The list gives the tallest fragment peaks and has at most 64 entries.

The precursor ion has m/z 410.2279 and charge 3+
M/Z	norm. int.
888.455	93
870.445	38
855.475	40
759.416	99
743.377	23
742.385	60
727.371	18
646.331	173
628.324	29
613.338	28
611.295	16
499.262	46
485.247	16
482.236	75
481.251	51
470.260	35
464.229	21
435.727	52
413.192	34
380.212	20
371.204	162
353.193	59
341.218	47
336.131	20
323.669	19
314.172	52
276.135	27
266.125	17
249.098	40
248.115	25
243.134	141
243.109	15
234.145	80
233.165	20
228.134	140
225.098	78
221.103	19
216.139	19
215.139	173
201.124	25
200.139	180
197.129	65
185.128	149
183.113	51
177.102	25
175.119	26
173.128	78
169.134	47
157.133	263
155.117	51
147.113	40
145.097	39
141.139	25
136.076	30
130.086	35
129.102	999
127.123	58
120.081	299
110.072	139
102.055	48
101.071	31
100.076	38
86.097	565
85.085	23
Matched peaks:
147.113 y1
234.145 y2
371.204 y3
499.262 y4
646.331 y5
323.669 y5^2
759.416 y6
380.212 y6^2
888.455 y7
228.134 b2
341.218 b3
470.260 b4
130.086 y1-NH3
353.193 y3-H2O
177.102 y3-H2O^2
481.251 y4-H2O
482.236 y4-NH3
628.324 y5-H2O
742.385 y6-NH3
870.445 y7-H2O
435.727 y7-H2O^2
129.102 a1
200.139 a2
157.133 int AL-CO
185.128 int AL
215.139 int LE-CO
225.098 int HS
243.134 int LE
266.125 int QH
276.135 int FQ
314.172 int ALE
413.192 int FQH
86.097 imm L/I
101.071 imm Q
102.055 imm E
110.072 imm H
120.081 imm F
ID: (cam)-VALEIFQHSK
Probability: 70%

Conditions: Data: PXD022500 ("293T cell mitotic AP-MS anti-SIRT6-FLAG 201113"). This one is from Homo sapiens. Sample conditions: strain: HEK293T; material: cells; treatment: paclitaxel (mitotic arrest); time: mitosis; medium: DMEM with 10% fetal bovine serum; extract: anti-FLAG immunoprecipitation, in-gel digest. Cleaved with trypsin. Note that the data were acquired on Q Exactive HF with HCD fragmentation.